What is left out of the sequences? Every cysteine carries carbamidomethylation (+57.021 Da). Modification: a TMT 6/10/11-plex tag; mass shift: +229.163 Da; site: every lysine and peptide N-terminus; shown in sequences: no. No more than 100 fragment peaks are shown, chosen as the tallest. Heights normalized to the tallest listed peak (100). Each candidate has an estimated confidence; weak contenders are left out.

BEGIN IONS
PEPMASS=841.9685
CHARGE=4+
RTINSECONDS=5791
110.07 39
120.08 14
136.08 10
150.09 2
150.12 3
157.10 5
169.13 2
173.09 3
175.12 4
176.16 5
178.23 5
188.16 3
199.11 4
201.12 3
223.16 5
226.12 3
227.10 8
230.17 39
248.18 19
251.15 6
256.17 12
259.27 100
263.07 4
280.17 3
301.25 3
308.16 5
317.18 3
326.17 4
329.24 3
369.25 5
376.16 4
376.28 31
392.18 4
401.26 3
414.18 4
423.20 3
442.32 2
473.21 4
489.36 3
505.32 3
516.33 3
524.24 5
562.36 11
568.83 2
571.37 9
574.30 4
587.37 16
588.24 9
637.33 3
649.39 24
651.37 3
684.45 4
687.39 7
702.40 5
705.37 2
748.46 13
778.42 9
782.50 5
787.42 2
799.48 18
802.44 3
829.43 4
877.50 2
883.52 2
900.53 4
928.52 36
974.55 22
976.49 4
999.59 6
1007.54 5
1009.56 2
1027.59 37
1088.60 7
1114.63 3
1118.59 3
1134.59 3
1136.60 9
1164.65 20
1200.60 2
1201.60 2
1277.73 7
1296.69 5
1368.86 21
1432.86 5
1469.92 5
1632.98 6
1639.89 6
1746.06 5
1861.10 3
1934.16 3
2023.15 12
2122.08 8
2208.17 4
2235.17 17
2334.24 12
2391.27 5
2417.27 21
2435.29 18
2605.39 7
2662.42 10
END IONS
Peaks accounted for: whole tag (230.17), imm(H) (110.07), b7 (1027.59), b6 (928.52), y1 (376.28), y9-CH4SO (1368.86), b8 (1164.65), b5 (799.48), y4-CH4SO (587.37), imm(Y) (136.08), b11^2 (778.42), b3 (571.37), b9 (1277.73), a7 (999.59), y11-CH4SO (1632.98), y10-CH4SO (1469.92), y5-CH4SO (702.40), internal PLVKD (782.50), y9 (1432.86), y12-CH4SO (1746.06), a6 (900.53), internal IYD (392.18), b4 (684.45), y3-CH4SO (516.33), b1 (329.24), a1 (301.25), y13-CH4SO (1861.10), y4 (651.37), b2 (442.32)
Match: VLELDEVHIYDLYTPLVKDAGM[Oxidation]K, very strong, 99%
Modified residues: oxidation on M22
Chemical formula: C146[13C]12H253N30[15N]3O44S
Calculated mass: 3363.8609 Da
Share of listed intensity explained: 40%
Source protein: Oligopeptidase PepF (pepF, O31605)
Protein's organism: Bacillus subtilis
Order not fixed by the main ion series: Y10-D11, L12-T14, P15-D19, A20-M22

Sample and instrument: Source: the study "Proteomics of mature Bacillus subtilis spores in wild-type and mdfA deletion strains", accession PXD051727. Organism(s): Bacillus subtilis PY79. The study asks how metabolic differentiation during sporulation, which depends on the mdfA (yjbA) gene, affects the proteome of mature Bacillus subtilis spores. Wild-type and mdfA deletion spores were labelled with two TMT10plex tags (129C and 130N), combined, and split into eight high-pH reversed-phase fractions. Experimental condition: strain: PY79; material: mature spores; extract: high pH reversed-phase peptide fraction; fraction: 5. Digestion of the proteins employed trypsin. The experiment used Orbitrap Fusion as its mass spectrometer.